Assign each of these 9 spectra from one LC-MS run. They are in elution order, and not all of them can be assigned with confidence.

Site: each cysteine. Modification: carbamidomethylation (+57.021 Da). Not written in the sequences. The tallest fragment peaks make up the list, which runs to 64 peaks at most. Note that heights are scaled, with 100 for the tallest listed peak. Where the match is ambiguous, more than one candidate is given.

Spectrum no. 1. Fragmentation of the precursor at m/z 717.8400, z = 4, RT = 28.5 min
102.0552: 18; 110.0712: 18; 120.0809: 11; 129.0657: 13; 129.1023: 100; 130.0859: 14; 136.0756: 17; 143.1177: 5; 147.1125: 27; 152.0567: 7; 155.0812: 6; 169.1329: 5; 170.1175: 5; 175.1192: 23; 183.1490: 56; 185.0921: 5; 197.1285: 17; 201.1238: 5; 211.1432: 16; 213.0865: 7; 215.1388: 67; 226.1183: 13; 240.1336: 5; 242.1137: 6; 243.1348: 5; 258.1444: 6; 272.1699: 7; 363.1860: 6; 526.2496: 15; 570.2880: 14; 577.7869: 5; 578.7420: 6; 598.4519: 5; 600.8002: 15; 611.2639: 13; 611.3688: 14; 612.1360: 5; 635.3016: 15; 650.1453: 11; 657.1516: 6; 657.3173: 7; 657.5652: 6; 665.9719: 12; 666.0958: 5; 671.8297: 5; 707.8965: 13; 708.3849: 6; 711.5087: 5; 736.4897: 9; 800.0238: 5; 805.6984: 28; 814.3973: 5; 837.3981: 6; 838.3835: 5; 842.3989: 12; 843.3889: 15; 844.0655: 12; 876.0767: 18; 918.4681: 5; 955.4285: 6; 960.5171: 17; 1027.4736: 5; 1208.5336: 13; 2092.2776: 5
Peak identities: a1 = 102.06; y1-H2O = 129.10; y1-NH3 = 130.09; imm Y = 136.08; y1 = 147.11; a2 = 215.14; b2 = 243.13; y2-H2O = 258.14; y3 = 363.19; y4 = 526.25; y9^2 = 577.79; y10^2 = 635.30; y20^3 = 805.70; y21^3 = 843.39
Leading candidate: EIPLSETERGEVEEDKENKEYSEK selected as M+1
Confidence in the match: fair
Also possible: EIPLSETERGEVEEDKEN(deam)KEYSEK (speculative)
Deamidation and a 13C precursor both add about 1 Da.
From protein: Golgin subfamily B member 1 (GOLGB1, Q14789)
Protein's organism: Homo sapiens
Neutral mass: 2867.331 Da (M+1 peak)

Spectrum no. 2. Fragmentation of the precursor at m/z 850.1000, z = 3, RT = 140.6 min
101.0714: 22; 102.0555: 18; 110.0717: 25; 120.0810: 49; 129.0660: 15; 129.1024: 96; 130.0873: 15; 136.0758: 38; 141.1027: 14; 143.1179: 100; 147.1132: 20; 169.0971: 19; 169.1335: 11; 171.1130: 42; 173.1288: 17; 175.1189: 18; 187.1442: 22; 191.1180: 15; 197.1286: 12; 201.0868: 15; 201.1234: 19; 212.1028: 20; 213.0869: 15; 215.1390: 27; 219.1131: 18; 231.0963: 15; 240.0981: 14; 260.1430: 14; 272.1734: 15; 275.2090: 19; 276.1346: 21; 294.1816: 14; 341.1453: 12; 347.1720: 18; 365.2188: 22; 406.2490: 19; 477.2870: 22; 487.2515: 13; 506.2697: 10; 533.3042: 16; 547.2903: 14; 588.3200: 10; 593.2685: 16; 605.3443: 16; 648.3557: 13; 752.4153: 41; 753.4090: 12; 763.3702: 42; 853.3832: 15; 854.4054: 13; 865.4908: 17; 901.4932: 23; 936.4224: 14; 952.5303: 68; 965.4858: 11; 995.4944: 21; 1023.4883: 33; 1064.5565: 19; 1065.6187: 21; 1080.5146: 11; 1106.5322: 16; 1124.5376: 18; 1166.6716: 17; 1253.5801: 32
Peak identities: imm Q = 101.07; imm E = 102.06; imm F = 120.08; y1-H2O = 129.10; y1-NH3 = 130.09; imm Y = 136.08; a2 = 143.12; y1 = 147.11; b2 = 171.11; internal VT-CO = 173.13; internal TI-CO = 187.14; internal TI-H2O = 197.13; internal VT = 201.12; internal DP = 213.09; internal TI = 215.14; internal TE = 231.10; internal MK = 260.14; y2 = 275.21; internal FQ = 276.13; internal FQA = 347.17; y3 = 406.25; y4 = 477.29; y9^2 = 533.30; y5-NH3 = 588.32; y5 = 605.34; b6 = 648.36; y6 = 752.42; b7 = 763.37; y7 = 865.49; y8 = 952.53; a9 = 995.49; b9 = 1023.49; y9 = 1065.62; b10-H2O = 1106.53; b10 = 1124.54; y10 = 1166.67; b11 = 1253.58
Leading candidate: AVTGYRDPYTEQTISLFQAMKK selected as M+1
Confidence in the match: fair
Also possible: AVTGYRDPYTEQ(deam)TISLFQAMKK (speculative)
Deamidation and a 13C precursor both add about 1 Da.
From protein: Plectin (PLEC, Q15149)
Protein's organism: Homo sapiens
Neutral mass: 2547.278 Da (M+1 peak)

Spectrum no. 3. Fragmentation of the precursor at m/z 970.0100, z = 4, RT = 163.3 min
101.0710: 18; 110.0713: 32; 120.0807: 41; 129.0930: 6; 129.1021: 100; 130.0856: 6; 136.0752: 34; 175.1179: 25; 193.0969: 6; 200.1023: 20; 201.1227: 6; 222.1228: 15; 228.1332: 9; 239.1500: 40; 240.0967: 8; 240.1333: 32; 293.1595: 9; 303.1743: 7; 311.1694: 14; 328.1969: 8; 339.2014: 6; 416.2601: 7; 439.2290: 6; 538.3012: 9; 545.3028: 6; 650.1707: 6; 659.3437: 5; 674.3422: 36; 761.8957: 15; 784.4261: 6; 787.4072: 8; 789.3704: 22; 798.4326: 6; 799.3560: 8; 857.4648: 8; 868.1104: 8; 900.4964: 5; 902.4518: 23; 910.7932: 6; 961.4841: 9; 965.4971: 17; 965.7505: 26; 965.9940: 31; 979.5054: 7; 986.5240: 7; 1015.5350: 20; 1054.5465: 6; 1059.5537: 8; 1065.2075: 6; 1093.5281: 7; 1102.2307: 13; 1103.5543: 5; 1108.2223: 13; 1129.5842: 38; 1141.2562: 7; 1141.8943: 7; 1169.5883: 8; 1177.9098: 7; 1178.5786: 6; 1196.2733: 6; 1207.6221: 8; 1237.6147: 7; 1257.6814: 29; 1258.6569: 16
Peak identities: a1 = 101.07; imm H = 110.07; b2-H2O^2 = 120.08; y1 = 175.12; internal AQ = 200.10; internal QV = 228.13; b2-H2O = 239.15; b2-NH3 = 240.13; y2 = 303.17; b3-NH3 = 311.17; b3 = 328.20; y3 = 416.26; b4-NH3 = 439.23; b5-NH3 = 538.30; y4 = 545.30; y5 = 674.34; y12^2 = 761.90; y6 = 789.37; y7 = 902.45; prec-NH3^4 = 965.50; prec-NH3^4 M+1 = 965.75; prec-NH3^4 M+2 = 965.99; y8 = 1015.54; b9 = 1054.55; y9 = 1129.58; b21-NH3^2 = 1237.61; y10 = 1257.68
Leading candidate: QKAQVEQELTTLRLQLEETDHQKNLLDEELQR selected as M+1
Confidence in the match: good
Also possible: none
Elemental formula: C164H275N49O59
From protein: Plectin (PLEC, Q15149)
Protein's organism: Homo sapiens
Neutral mass: 3876.011 Da (M+1 peak)
Residues whose order the peaks leave open: Q1-A3, Q4-L9, T10-D20, H21-Q22

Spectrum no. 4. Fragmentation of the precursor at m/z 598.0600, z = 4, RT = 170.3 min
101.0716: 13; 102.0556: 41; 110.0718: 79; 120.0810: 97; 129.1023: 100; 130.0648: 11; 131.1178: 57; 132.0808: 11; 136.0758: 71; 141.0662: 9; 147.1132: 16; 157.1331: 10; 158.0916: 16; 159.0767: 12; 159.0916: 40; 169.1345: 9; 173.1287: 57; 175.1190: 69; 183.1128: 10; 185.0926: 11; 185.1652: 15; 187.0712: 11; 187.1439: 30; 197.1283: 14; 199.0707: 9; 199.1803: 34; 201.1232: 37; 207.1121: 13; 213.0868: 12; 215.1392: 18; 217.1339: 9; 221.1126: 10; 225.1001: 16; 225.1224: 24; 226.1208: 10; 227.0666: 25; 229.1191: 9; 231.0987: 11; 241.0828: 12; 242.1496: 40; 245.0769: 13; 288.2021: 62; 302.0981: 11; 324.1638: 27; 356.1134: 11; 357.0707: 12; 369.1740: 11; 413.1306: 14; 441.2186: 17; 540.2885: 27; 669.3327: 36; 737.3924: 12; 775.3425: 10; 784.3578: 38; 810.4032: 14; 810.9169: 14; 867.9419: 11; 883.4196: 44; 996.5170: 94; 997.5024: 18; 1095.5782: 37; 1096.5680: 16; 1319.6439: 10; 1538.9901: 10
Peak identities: imm Q = 101.07; imm E = 102.06; imm H = 110.07; y1-NH3 = 158.09; y1 = 175.12; y3^2 = 221.11; b2-NH3 = 225.12; b2 = 242.15; internal EDG = 302.10; internal VSH = 324.16; y3 = 441.22; y4 = 540.29; y5 = 669.33; y6 = 784.36; y14^2 = 810.40; y7 = 883.42; y8 = 996.52; y9 = 1095.58; y11 = 1319.64
Leading candidate: LQEDGLLSNVSHVIVDEVHER selected as M+1
Confidence in the match: good
Also possible: none
Elemental formula: C102H166N30O36
From protein: ATP-dependent RNA helicase DHX29 (DHX29, Q7Z478)
Protein's organism: Homo sapiens
Neutral mass: 2388.211 Da (M+1 peak)
Residues whose order the peaks leave open: L1-Q2, E3-L7, S8-V10, S11-H12, H19-E20

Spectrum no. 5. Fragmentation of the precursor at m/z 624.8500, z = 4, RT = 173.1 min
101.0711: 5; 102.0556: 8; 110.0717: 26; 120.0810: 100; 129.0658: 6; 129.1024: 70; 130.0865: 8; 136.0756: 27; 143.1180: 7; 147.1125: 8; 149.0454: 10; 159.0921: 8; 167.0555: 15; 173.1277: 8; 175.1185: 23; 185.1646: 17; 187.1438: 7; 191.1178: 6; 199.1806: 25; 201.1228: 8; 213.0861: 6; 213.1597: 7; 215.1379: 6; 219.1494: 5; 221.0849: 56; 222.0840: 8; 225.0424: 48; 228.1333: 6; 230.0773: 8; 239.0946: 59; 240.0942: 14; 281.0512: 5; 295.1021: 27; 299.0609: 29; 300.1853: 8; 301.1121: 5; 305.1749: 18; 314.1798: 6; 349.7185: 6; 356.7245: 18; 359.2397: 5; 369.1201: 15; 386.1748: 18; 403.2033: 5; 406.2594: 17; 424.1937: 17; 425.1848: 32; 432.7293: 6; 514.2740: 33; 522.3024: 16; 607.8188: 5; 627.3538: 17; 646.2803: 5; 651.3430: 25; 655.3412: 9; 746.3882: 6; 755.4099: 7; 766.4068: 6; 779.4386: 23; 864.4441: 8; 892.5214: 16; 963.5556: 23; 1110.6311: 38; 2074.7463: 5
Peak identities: imm E = 102.06; imm F = 120.08; imm Y = 136.08; y1 = 175.12; internal ADN = 301.11; b5-H2O^2 = 305.17; b5^2 = 314.18; y3 = 359.24; b3 = 386.17; b4 = 514.27; y4 = 522.30; b5 = 627.35; y5 = 651.34; y13-H2O^2 = 746.39; y13^2 = 755.41; y6 = 779.44; y7 = 892.52; y8 = 963.56; y9 = 1110.63
Leading candidate: RNDKIIVFADNVFALKEYAIR selected as M+1
Confidence in the match: good
Also possible: none
Elemental formula: C115H183N31O31
From protein: General transcription and DNA repair factor IIH helicase/translocase subunit XPB (ERCC3, P19447)
Protein's organism: Homo sapiens
Neutral mass: 2495.371 Da (M+1 peak)
Residues whose order the peaks leave open: R1-D3, I6-F8, A9-V12, A19-I20

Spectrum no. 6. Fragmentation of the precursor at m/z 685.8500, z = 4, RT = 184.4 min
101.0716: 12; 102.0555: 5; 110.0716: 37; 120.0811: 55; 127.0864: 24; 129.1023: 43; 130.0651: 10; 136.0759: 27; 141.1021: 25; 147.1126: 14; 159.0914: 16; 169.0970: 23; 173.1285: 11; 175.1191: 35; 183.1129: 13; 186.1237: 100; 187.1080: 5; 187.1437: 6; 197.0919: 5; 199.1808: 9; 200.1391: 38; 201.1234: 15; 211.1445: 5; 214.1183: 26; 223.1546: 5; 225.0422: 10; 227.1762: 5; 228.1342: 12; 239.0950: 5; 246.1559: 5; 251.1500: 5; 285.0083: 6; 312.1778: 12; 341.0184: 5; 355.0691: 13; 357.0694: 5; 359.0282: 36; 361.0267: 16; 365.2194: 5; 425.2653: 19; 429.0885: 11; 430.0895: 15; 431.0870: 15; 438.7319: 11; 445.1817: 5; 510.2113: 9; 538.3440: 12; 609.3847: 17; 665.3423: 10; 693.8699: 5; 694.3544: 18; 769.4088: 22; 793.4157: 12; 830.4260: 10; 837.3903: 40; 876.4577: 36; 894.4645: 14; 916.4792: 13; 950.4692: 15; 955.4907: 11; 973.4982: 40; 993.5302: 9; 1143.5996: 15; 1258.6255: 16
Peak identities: imm Q = 101.07; imm H = 110.07; imm F = 120.08; imm W = 159.09; internal IS-CO = 173.13; y1 = 175.12; internal IS-H2O = 183.11; a2 = 186.12; b2-NH3 = 197.09; internal LI-CO = 199.18; internal NI-CO = 200.14; internal IS = 201.12; b2 = 214.12; internal HI-CO = 223.15; internal LI = 227.18; internal NI = 228.13; internal HI = 251.15; y2 = 312.18; y3 = 425.27; y4 = 538.34; y5 = 609.38; y12^2 = 693.87; y6 = 769.41; y14^2 = 830.43; y7 = 916.48; y16^2 = 955.49; y8 = 973.50; y10 = 1143.60; y11 = 1258.63
Leading candidate: NVNIQN(deam)FHISWKDGLGFCALIHR
Confidence in the match: speculative
Also possible: NVN(deam)IQNFHISWKDGLGFCALIHR (speculative); NVNIQ(deam)NFHISWKDGLGFCALIHR (speculative)
The doubt is over which residue is modified.
From protein: Alpha-actinin-1 (ACTN1, P12814)
Protein's organism: Homo sapiens
Neutral mass: 2739.371 Da

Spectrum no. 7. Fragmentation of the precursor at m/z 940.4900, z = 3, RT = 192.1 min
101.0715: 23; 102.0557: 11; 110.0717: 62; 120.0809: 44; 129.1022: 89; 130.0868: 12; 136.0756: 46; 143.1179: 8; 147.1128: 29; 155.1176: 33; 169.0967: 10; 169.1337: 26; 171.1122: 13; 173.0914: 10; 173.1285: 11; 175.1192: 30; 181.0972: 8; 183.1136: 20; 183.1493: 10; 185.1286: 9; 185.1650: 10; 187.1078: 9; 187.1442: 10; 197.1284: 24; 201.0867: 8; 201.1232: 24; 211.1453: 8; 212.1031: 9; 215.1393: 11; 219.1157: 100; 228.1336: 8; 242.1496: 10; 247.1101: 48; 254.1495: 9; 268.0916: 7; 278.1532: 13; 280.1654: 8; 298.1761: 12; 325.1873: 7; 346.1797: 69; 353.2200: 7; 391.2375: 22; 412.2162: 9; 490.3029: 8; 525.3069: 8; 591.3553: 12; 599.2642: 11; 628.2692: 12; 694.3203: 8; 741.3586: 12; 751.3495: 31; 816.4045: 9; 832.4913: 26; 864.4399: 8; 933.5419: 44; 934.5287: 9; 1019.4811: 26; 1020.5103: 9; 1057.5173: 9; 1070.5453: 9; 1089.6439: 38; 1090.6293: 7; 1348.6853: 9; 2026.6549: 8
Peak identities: imm Q = 101.07; y1-H2O = 129.10; y1-NH3 = 130.09; y1 = 147.11; b2-CH4SO = 183.11; a2 = 219.12; internal GAL = 242.15; b2 = 247.11; y2 = 278.15; internal PVT-H2O = 280.17; internal PVT = 298.18; internal QPV = 325.19; b3 = 346.18; b4-CH4SO = 353.22; y3 = 391.24; y4 = 490.30; y5 = 591.36; internal PVTADD = 599.26; y8 = 832.49; y9 = 933.54; b10 = 1019.48; y11 = 1089.64
Leading candidate: M(ox)VVASDKSGQPVTADDLGVTGALTVLMK
Confidence in the match: good
Also possible: none
Elemental formula: C120H207N31O42S2
Error: +0.9 ppm
From protein: Monofunctional C1-tetrahydrofolate synthase, mitochondrial (MTHFD1L, Q6UB35)
Protein's organism: Homo sapiens
Neutral mass: 2818.448 Da
Residues whose order the peaks leave open: M1-V2, A4-Q10, P11-L17, G18-V19, G21-L23

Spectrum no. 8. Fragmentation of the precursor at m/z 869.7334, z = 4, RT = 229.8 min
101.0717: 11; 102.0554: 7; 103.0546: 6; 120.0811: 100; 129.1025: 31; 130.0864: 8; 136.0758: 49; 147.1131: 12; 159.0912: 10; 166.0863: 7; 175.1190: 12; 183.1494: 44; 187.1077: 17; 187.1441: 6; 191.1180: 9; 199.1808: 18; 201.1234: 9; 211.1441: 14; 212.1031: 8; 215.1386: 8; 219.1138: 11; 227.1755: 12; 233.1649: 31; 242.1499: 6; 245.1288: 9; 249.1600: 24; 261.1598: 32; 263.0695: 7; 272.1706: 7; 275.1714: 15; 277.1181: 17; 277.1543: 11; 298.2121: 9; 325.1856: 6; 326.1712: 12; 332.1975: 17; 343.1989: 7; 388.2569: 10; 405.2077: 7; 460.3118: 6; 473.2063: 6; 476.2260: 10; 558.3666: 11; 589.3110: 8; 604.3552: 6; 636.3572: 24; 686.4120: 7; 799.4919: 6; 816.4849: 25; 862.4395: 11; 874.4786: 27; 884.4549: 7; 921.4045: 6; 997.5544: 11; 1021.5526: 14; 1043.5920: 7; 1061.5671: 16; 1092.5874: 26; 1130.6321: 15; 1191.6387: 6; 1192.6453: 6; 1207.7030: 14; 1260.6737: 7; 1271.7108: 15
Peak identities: imm Q = 101.07; imm E = 102.06; imm F = 120.08; y1-H2O = 129.10; y1-NH3 = 130.09; imm Y = 136.08; y1 = 147.11; y2-NH3 = 201.12; internal IGA = 242.15; a2 = 249.16; y3 = 275.17; b2 = 277.15; internal LQT-H2O = 325.19; internal PID = 326.17; internal LQT = 343.20; y4 = 388.26; b3 = 405.21; internal PIDM(ox) = 473.21; y6 = 558.37; y12-CH4SO^2 = 604.36; y12^2 = 636.36; y7 = 686.41; y8 = 799.49; y10 = 1061.57; y12-CH4SO = 1207.70; y12 = 1271.71
Leading candidate: YLQTLTTIAAEKNSTIVFPLPIDM(ox)LQGIIGAK
Confidence in the match: good
Also possible: none
Elemental formula: C159H263N37O47S
Error: -0.1 ppm
From protein: Stomatin (STOM, P27105)
Protein's organism: Homo sapiens
Neutral mass: 3474.904 Da
Residues whose order the peaks leave open: Y1-L2, T4-L20, P21-I22, D23-M24, G27-I28, G30-A31

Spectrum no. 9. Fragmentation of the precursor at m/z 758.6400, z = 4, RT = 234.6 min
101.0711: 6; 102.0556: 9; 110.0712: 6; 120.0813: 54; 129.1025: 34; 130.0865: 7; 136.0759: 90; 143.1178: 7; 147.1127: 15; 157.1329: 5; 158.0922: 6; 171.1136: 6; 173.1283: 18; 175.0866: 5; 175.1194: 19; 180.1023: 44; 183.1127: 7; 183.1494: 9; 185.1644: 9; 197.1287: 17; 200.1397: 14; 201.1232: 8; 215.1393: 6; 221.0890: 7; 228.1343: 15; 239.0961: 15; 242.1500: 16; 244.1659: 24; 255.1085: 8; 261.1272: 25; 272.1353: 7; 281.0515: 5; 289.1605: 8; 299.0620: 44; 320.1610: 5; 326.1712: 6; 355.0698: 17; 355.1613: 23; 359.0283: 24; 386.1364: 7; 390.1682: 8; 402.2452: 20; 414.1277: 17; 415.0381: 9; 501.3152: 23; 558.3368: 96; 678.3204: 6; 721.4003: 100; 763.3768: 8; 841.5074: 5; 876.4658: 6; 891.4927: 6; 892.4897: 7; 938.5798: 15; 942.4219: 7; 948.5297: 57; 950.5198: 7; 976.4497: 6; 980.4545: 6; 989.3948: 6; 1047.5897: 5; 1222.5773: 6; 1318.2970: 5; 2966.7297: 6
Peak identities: imm Q = 101.07; imm E = 102.06; imm Y = 136.08; internal GI-CO = 143.12; y1-NH3 = 158.09; internal GI = 171.11; y1 = 175.12; internal QV-CO = 200.14; internal QV = 228.13; internal IQ = 242.15; y2-NH3 = 272.14; y2 = 289.16; internal YGV = 320.16; internal PEQ = 355.16; y3 = 402.25; y4 = 501.32; y5 = 558.34; y6 = 721.40; y9 = 948.53; y10 = 1047.59
Leading candidate: (ac)-LMEPIYLVEIQCPEQVVGGIYGVLNR
Confidence in the match: good
Also possible: none
Elemental formula: C137H219N33O40S2
Error: -8.2 ppm
From protein: Elongation factor 2 (EEF2, P13639)
Protein's organism: Homo sapiens
Neutral mass: 3030.531 Da
Residues whose order the peaks leave open: L1-V16, G18-I20

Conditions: Source species: Homo sapiens. Recorded for this sample: material: primary fibroblasts; treatment: untreated control; extract: nuclear protein fraction; method: LC-MS/MS Q Exactive, data-dependent, label-free. Cleaved with trypsin. Peptides were fragmented with HCD.